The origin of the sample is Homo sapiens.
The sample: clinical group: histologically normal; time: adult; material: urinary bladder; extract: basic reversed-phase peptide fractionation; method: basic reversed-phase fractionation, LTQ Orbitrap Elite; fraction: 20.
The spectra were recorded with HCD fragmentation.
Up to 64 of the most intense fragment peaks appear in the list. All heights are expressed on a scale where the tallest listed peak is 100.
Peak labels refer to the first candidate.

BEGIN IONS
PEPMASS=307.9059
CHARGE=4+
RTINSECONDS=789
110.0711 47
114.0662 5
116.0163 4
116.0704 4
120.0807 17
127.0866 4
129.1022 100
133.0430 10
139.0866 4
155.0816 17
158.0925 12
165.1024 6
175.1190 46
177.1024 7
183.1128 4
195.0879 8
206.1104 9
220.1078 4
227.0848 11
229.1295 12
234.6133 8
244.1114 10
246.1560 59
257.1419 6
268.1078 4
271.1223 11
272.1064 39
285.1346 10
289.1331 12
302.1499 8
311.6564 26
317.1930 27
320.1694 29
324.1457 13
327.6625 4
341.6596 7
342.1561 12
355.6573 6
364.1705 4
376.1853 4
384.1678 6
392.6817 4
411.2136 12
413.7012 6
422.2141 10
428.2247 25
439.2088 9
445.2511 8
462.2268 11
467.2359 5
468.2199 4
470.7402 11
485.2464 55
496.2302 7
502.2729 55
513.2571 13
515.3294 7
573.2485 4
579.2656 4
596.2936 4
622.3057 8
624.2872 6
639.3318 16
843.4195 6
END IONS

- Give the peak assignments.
    246.16 y2
  502.27 y5
  485.25 y5-NH3
  110.07 imm(H)
  175.12 y1
  272.11 b2-NH3
  320.17 y6 2+
  317.19 y3
  311.66 y6-NH3 2+
  428.22 y4-NH3
  120.08 imm(F)
  155.08 internal PG
  639.33 y6
  158.09 y1-NH3
  342.16 internal GFH
  289.13 b2
  229.13 y2-NH3
  462.23 y9-NH3 2+
  271.12 b2-H2O
  470.74 y9 2+
  422.21 y8 2+
  133.04 a1
  285.13 internal FH
  439.21 internal PGFH
  622.31 y6-NH3
  445.25 y4
  302.15 internal PGF
  195.09 internal HG
  496.23 internal PGFHG
  413.70 y8-NH3 2+
  624.29 internal PGFHGQ
  843.42 y8
  257.14 internal FH-CO
  384.17 b7-NH3 2+
  355.66 b6-NH3 2+
  573.25 b5-NH3
  364.17 b6 2+
  127.09 internal PG-CO
  392.68 b7 2+

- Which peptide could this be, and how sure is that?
  C[Carbamidomethyl]KPGFHGQAAR [0.90] or KC[Carbamidomethyl]PGFHGQAAR [0.05]
These differ by one swap of neighbours.

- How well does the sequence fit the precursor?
  Error +1.1 ppm vs. calculated m/z 307.9056.

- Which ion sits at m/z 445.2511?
  That's y4 at m/z 445.2511, in other words the last 4 residues (QAAR), charge 1+.

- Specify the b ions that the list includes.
  b2, b6 and b7.